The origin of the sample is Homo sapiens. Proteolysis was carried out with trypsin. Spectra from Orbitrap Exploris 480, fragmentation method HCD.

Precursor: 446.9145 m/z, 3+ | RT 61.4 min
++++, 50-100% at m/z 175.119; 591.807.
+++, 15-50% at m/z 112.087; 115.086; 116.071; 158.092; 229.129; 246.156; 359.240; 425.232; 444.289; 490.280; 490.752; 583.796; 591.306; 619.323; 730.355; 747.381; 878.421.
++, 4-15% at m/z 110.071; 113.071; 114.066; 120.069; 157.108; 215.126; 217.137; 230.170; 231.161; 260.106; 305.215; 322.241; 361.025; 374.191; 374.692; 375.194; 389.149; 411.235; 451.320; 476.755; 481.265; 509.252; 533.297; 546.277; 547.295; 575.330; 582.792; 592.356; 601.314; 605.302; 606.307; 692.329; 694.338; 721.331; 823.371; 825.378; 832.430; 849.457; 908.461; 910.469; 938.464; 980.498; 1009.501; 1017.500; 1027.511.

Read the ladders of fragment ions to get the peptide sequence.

With m/z 446.9145 and charge 3+, the precursor has a neutral mass of 1337.722 Da.

y ions, from the C-terminus, starting at water plus a proton (19.018):
y1 175.119: +156.101 = R
y2 246.156: +71.037 = A
y3 359.240: +113.084 = L/I
y4 490.280: +131.040 = M
y5 619.323: +129.043 = E
y6 747.381: +128.058 = Q
y7 878.421: +131.040 = M
Going from the last y ion to the whole peptide (MH+): 460.31 = R with the terminal +304.21

b series, N-terminal residue first, counted from a proton (1.007):
b2 592.356: +591.349 = possibly M + R, or T + W, after taking off the terminal +304.21
b4 849.457: +257.101 = possibly A + W, or C(+57.02) + P, or E + Q
b5 980.498: +131.041 = M
The last b ion falls 340.22 short of MH+ minus water, which corresponds to an open gap

Result: (tmtpro)-RMQEMIAR, 1337.723 Da (calculated). Note that the steps do not separate L from I.

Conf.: confident
Labelled peaks: 175.12: y1, 246.16: y2, 359.24: y3, 490.28: y4, 619.32: y5, 747.38: y6, 374.19: y6++, 878.42: y7, 231.16: b1++, 592.36: b2, 849.46: b4, 425.23: b4++, 980.50: b5, 490.75: b5++, 547.30: b6++, 157.11: y1-H2O, 158.09: y1-NH3, 229.13: y2-NH3, 601.31: y5-H2O, 730.36: y6-NH3, 575.33: b2-NH3, 832.43: b4-NH3, 260.11: internal-MQ, 389.15: internal-MQE, 112.09: R-NH3 immonium, 305.22: whole tag